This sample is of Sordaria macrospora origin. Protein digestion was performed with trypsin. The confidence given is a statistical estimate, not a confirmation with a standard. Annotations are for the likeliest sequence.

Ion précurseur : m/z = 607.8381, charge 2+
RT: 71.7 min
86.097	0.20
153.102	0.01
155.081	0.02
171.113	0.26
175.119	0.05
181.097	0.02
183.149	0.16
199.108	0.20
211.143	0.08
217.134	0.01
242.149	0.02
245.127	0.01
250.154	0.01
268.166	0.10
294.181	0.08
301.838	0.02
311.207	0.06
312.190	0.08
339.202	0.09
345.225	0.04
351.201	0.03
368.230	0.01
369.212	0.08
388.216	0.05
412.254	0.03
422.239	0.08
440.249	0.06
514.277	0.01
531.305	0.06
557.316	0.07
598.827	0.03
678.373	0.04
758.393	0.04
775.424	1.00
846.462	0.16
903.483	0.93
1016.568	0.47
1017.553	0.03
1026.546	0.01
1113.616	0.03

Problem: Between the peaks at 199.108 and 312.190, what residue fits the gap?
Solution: Observed 113.082, residue mass 113.084, matched to leucine or isoleucine (L/I).

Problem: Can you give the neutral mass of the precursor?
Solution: A neutral mass of 1213.662 Da follows from (m/z − 1.00728) × 2.

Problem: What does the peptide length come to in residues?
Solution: A total of 11 residues.

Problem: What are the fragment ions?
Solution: 86.097 [immonium L/I], 171.113 [a2], 175.119 [y1], 181.097 [b2-H2O], 183.149 [int(PL-CO)], 199.108 [b2], 211.143 [int(PL)], 217.134 [int(PF-CO)], 242.149 [int(LGA)], 245.127 [int(PF)], 268.166 [int(PLG)], 294.181 [b3-H2O], 312.190 [b3], 339.202 [int(PLGA)], 345.225 [y3], 351.201 [b4-H2O], 369.212 [b4], 388.216 [y6^2], 412.254 [a5], 422.239 [b5-H2O], 440.249 [b5], 514.277 [y4-NH3], 531.305 [y4], 557.316 [y10^2], 598.827 [precursor-H2O^2], 678.373 [y5], 758.393 [y6-NH3], 775.424 [y6], 846.462 [y7], 903.483 [y8], 1016.568 [y9], 1113.616 [y10]

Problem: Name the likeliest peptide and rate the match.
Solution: TPLGAPFWGLR
Confidence: 99%

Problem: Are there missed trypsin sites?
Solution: Zero missed sites.

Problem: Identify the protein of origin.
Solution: adenosine deaminase (SMACR_07514, A0A8S9A2S0), residues 331 to 341.

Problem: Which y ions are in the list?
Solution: y1, y3, y4, y5, y6, y7, y8, y9 and y10.